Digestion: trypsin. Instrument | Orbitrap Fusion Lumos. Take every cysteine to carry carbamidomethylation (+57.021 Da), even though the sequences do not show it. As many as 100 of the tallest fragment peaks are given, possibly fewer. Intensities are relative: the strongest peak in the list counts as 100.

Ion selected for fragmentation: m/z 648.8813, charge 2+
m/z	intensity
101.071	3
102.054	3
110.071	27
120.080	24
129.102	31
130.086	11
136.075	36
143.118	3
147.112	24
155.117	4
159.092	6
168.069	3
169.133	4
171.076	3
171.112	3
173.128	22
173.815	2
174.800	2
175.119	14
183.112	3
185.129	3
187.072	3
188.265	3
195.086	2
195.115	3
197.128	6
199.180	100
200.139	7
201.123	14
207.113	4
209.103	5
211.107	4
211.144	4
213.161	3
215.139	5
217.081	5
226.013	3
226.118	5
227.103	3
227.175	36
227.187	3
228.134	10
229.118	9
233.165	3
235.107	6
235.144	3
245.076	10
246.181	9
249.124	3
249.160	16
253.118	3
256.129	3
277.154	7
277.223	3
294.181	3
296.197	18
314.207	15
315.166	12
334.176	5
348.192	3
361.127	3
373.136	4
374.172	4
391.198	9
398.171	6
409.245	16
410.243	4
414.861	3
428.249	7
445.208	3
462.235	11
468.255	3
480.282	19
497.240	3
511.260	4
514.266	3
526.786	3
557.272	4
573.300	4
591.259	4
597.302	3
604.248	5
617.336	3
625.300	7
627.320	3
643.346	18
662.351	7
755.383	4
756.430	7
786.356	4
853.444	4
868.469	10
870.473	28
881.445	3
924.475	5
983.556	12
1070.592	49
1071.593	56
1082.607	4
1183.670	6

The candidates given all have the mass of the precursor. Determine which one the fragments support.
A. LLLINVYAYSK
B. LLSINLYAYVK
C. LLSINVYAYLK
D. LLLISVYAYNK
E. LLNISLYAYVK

B = LLSINLYAYVK. Matches among the b and y ions: 4 for A, 12 for B, 8 for C, 4 for D and 9 for E.

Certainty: 99%
Ions assigned: 199.180 a2, 1071.593 y9 isotope, 1070.592 y9, 227.175 b2, 136.075 Y immonium, 129.102 y1-H2O, 870.473 y7, 147.112 y1, 173.128 int LS-CO, 480.282 y4, 296.197 b3-H2O, 643.346 y5, 409.245 y3, 249.160 int LY-CO, 314.207 b3, 201.123 int LS, 983.556 y8, 315.166 int SIN, 462.235 int NLYA, 130.086 y1-NH3, 228.134 int IN, 391.198 int NLY, 246.181 y2, 428.249 int LSIN, 277.154 int LY, 200.139 int IN-CO, 756.430 y6, 1183.670 y10, 398.171 int YAY, 235.107 int YA, 334.176 int AYV, 853.444 y7-NH3, 207.113 int YA-CO, 183.112 int LS-H2O, 348.192 int LYA, 497.240 int YAYV